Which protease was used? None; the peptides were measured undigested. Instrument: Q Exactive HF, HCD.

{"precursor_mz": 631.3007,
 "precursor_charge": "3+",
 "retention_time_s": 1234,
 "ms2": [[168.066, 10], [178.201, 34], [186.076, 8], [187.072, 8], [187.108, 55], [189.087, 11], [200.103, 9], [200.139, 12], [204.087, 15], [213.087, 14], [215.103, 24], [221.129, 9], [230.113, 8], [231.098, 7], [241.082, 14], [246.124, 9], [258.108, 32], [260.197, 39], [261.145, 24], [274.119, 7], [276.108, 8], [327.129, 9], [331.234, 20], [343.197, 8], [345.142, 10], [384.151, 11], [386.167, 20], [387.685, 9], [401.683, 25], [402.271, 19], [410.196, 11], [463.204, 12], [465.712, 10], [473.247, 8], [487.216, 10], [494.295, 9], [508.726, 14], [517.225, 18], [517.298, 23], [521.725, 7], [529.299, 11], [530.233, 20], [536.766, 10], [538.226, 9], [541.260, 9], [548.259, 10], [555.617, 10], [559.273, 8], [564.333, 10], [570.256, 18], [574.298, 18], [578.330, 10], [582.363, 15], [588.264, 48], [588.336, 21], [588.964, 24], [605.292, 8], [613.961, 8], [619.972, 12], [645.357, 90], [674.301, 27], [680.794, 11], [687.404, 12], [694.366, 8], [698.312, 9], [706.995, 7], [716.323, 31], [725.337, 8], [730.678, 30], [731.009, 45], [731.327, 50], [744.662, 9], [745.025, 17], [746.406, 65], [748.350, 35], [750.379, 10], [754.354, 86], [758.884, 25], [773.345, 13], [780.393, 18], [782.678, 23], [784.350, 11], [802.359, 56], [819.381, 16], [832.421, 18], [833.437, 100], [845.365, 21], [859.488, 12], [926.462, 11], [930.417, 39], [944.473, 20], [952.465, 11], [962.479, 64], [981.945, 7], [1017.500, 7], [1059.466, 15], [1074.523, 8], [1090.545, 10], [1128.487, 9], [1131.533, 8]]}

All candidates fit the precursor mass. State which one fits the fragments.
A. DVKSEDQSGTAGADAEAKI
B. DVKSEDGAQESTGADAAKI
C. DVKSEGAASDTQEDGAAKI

Pick B, DVKSEDGAQESTGADAAKI.

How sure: confident, 99%
Assigned peaks: 187.07 (internal AD); 187.11 (a_2); 189.09 (internal ST); 200.10 (internal AQ); 200.14 (internal AK); 215.10 (b_2); 230.11 (internal TGA); 258.11 (internal QE); 260.20 (y_2); 327.13 (internal QES-H2O); 331.23 (y_3); 343.20 (b_3); 345.14 (internal QES); 386.17 (internal GAQE); 401.68 (b_8^2); 402.27 (y_4); 465.71 (b_9^2); 517.30 (y_5); 521.73 (b_10-NH3^2); 530.23 (b_10^2); 536.77 (y_11-H2O^2); 541.26 (b_5-H2O); 559.27 (b_5); 588.34 (y_6); 645.36 (y_7); 674.30 (b_6); 731.33 (b_7); 746.41 (y_8); 784.35 (b_8-H2O); 802.36 (b_8); 833.44 (y_9); 930.42 (b_9); 944.47 (y_10-H2O); 962.48 (y_10); 1059.47 (b_10); 1090.55 (y_11); 1128.49 (b_11-H2O)